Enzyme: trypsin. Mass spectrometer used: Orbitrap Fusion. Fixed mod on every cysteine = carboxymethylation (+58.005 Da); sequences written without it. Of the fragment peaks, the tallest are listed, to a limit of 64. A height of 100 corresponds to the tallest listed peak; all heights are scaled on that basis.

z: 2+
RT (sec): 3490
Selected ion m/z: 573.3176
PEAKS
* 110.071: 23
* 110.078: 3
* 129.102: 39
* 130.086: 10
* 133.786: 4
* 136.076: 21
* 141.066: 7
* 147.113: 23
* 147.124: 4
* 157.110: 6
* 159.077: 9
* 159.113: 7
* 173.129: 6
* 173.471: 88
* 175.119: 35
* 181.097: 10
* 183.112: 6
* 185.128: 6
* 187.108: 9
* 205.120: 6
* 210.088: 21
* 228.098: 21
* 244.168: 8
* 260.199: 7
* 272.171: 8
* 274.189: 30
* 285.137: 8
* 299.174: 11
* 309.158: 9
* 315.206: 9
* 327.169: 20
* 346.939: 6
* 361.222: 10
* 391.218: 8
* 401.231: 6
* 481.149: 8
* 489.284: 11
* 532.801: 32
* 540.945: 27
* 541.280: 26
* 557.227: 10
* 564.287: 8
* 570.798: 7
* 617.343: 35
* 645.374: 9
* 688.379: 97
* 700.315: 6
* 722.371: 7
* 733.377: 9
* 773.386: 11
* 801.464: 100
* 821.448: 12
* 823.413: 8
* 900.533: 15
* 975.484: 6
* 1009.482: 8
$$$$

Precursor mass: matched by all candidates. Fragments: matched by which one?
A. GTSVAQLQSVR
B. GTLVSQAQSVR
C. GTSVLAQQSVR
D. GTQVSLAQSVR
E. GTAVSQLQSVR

The answer is C. Matched b and y ions per candidate: 8 for A, 6 for B, 10 for C, 5 for D and 5 for E.

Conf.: high
Marked peaks: {"801.464": "y7", "688.379": "y6", "175.119": "y1", "617.343": "y5", "274.189": "y2", "228.098": "b3-H2O", "327.169": "b4-H2O", "900.533": "y8", "489.284": "y4", "361.222": "y3", "159.077": "b2", "187.108": "internal SV", "159.113": "internal SV-CO", "141.066": "b2-H2O", "401.231": "y7++", "185.128": "internal LA", "157.110": "y1-H2O"}